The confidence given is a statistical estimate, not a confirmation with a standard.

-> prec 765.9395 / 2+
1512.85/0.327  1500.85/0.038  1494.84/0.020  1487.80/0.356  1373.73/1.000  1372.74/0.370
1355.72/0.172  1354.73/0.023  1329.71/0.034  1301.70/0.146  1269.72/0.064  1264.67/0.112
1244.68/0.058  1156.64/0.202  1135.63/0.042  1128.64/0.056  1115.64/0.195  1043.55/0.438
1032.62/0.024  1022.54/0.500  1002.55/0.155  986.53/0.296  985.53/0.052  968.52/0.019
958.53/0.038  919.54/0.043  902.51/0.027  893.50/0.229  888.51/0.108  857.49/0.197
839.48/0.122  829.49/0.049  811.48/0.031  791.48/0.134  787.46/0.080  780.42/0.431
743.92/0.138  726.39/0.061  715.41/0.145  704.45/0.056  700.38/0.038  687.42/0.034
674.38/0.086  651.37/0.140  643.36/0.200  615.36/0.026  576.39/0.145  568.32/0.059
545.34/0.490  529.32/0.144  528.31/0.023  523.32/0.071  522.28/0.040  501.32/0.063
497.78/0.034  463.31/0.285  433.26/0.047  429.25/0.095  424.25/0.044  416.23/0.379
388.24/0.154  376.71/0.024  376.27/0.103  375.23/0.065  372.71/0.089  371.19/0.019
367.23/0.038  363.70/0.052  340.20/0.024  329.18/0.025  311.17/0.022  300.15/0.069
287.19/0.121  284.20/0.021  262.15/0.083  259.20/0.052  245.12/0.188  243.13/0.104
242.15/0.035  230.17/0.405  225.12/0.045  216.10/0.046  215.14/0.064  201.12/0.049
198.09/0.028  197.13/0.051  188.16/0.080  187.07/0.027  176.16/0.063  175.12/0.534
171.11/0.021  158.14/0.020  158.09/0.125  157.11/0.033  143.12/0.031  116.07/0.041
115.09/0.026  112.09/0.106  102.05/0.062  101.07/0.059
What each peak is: y1 175.12, y5 545.34, b8 1043.55, whole tag 230.17, b2 416.23, b7 986.53, b9 1156.64, b4 643.36, b6 857.49, y10 1115.64, y2-17 245.12, y9 1002.55, a2 388.24, b3 529.32, y1-17 158.09, b6-18 839.48, b1 287.19, y8 888.51, immonium R-17 112.09, y6 674.38, y2 262.15, y7 787.46, int IEG 300.15, y3 375.23, b10 1269.72, a3 501.32, immonium E 102.05, b5-18 726.39, y11 1244.68, a9 1128.64, y9-17 985.53, a1 259.20, a6 829.49, a7 958.53, y1-18 157.11, a4 615.36, y6-17^2 329.18, y5-17 528.31, int GIL 284.20, b7-18 968.52
Proposed peptides: {"(tmt)-GELNTIEGILSR": "firm, 99%"}
Elemental formula: C63[13C]4H116N17[15N]O22
Theoretical neutral mass: 1529.8616 Da
Error: +1.9 ppm
Intensity explained: 46%
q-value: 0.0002
From protein: Zinc finger ZPR1-type domain-containing protein (NEMVEDRAFT_v1g186301, A7S6J5)
Position in protein: 118-129
Order not shown by the fragments: none

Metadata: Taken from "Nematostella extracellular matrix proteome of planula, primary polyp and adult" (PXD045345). The specimen is from Nematostella vectensis. Sample conditions: material: decellularized mesoglea (extracellular matrix). Peptides were generated by digestion with trypsin. MS used: Q Exactive.